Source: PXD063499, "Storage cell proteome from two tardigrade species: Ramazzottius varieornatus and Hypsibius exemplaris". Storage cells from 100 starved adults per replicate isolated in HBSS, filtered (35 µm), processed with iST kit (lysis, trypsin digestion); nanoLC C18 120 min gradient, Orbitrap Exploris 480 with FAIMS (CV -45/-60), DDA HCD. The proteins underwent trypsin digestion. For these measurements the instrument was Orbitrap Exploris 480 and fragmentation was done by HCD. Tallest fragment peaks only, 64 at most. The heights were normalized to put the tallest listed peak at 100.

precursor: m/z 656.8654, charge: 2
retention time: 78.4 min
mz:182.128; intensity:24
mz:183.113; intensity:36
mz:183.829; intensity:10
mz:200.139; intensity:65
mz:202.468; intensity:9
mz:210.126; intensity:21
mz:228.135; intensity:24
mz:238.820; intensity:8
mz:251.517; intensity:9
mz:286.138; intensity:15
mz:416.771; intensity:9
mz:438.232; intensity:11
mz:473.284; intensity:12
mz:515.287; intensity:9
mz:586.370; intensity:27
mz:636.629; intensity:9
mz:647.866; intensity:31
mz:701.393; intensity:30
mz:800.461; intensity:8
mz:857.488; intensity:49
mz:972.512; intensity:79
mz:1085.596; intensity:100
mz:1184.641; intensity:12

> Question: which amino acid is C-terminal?
Arginine, i.e. R.

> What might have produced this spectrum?
  QVLDGVDLQVAR	almost certain

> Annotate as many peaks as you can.
- y_4, 473.284
- y_5, 586.370
- y_6, 701.393
- y_7, 800.461
- y_8, 857.488
- y_9, 972.512
- y_10, 1085.596
- y_11, 1184.641
- b_2, 228.135
- b_2-H2O, 210.126
- b_4-H2O, 438.232
- a_2, 200.139
- precursor-H2O++, 647.866
- internal LDG, 286.138

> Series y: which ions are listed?
y4, y5, y6, y7, y8, y9, y10 and y11.

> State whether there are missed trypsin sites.
None were missed.

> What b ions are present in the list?
b2.

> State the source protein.
Uncharacterized protein (BV898_11289, A0A1W0WHA3, Hypsibius exemplaris), residues 81 to 92.